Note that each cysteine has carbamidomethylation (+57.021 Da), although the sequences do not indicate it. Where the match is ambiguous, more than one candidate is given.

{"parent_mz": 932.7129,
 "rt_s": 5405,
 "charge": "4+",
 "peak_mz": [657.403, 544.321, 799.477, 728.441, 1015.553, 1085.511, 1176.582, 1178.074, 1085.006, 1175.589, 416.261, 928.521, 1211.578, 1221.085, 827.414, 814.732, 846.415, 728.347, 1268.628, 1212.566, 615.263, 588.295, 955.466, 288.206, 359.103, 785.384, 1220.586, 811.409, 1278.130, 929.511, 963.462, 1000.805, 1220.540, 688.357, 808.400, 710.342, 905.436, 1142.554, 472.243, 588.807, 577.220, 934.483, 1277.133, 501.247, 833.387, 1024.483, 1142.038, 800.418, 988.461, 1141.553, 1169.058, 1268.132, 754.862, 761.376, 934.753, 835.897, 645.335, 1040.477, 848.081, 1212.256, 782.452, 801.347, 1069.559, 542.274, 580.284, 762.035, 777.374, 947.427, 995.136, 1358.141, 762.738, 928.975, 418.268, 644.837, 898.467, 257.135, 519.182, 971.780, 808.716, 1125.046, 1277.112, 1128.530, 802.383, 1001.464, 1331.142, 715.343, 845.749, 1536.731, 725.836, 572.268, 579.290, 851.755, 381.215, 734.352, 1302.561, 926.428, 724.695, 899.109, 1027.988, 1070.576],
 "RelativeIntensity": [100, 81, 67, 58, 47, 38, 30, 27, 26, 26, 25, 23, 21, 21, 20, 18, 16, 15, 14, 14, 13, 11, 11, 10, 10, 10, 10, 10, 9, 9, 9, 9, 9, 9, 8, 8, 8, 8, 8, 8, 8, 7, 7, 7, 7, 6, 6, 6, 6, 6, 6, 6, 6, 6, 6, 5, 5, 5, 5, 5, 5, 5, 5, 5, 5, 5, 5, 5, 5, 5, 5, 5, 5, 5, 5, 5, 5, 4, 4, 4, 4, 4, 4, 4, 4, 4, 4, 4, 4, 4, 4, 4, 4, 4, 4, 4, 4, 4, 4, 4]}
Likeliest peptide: LGDDVDLVQIGNETHGYVGADLASLCSEAALQQIR, 50%; alternatively LGDDVDLVQIGNETHGYVGADIASLCSEAALQQIR, 50%
I/L variants: identical fragment masses.
Neutral mass: 3726.822 Da
Fragment matches for the first candidate:
y2	288.206
y3	416.261
y4	544.321
y10-H2O++	579.290
y10++	588.295
b6	615.263
y11++	644.837
y11++ iso1	645.335
y5	657.403
y12++	688.357
b7-H2O	710.342
b7	728.347
y6	728.441
y7-NH3	782.452
y7	799.477
b8	827.414
y8	928.521
b9	955.466
b18++	963.462
y9	1015.553
b21++	1085.006
b21++ iso1	1085.511
b22++	1141.553
y10	1175.589
b24-H2O++	1211.578
b24++	1220.586
b24++ iso1	1221.085
b25-H2O++	1268.132
b25-NH3++	1268.628
b25++	1277.133

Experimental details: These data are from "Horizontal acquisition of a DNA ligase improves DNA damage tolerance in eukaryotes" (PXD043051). Sample from Adineta vaga. Sample conditions: material: whole animal soluble protein extract. Proteins were subjected to digestion with trypsin. MS used: timsTOF Pro.